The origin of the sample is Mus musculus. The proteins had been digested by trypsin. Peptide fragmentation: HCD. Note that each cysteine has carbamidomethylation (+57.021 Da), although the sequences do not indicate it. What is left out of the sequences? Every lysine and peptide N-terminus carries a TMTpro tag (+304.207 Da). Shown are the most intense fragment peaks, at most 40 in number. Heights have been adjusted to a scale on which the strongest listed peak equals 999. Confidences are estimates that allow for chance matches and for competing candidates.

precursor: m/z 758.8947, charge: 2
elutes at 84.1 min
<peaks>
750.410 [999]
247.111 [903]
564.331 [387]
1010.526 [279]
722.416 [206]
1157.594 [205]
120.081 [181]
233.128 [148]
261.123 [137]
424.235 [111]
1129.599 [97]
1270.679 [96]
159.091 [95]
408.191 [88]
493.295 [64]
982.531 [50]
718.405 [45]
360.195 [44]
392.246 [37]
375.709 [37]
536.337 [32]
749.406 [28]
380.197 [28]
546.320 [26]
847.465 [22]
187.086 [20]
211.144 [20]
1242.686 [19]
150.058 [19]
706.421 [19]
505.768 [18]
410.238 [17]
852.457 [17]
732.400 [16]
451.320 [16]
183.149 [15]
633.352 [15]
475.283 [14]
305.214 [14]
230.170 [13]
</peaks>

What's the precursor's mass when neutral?
Evaluating 2 × (m/z − 1.00728) gives 1515.775 Da.

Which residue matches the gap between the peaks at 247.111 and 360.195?
With a residue mass of 113.084, leucine or isoleucine (L/I) matches the gap of 113.084.

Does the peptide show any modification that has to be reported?
The answer is no.

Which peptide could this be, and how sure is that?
{"STAWPYFLPM": "99%"}

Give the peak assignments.
120.081: imm. F
150.058: y1
159.091: imm. W
183.149: int LP-CO
211.144: int LP
233.128: int PY-CO
247.111: y2
261.123: int PY
305.214: whole tag
360.195: y3
392.246: b1
408.191: int PYF
475.283: b2-H2O
493.295: b2
536.337: a3
546.320: b3-H2O
564.331: b3
722.416: a4
732.400: b4-H2O
750.410: b4
847.465: b5
982.531: a6
1010.526: b6
1129.599: a7
1157.594: b7
1242.686: a8
1270.679: b8

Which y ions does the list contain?
y1, y2 and y3.

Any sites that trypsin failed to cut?
Count: 0.

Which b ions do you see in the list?
b1, b2, b3, b4, b5, b6, b7 and b8.